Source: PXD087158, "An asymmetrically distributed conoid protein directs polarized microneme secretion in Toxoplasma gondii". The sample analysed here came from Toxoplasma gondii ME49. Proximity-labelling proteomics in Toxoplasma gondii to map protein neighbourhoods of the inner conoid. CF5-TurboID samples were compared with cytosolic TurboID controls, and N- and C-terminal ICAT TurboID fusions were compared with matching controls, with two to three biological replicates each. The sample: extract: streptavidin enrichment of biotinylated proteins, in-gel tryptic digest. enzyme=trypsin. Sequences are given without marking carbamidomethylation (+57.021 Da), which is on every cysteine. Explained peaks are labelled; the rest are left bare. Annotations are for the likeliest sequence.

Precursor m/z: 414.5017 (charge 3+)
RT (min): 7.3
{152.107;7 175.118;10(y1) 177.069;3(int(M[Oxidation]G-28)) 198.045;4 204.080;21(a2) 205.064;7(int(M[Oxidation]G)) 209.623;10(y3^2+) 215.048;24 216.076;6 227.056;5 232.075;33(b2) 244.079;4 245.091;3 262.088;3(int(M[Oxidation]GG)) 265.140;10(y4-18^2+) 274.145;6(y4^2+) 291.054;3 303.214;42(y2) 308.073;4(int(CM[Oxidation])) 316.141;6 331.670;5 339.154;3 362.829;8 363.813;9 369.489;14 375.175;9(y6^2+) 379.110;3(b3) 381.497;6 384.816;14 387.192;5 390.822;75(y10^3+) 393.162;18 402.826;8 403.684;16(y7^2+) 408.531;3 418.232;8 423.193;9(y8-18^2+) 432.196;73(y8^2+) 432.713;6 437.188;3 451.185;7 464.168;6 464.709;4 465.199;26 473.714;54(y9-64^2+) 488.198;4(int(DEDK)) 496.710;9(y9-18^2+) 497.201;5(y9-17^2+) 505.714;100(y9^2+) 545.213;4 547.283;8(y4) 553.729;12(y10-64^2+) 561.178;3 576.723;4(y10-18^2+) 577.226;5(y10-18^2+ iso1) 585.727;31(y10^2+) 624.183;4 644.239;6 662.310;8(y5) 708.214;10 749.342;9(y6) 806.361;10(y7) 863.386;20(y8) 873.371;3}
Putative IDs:
1. ACM[Oxidation]GGSDEDKR	99%
Modified residues: oxidation on M3; Molecular formula: C45H76N16O21S2; Explained intensity: 72%; Bond coverage: 10 of 10; Protein: AP2 domain transcription factor AP2XI-2 (AP2XI2, A0A125YJB8)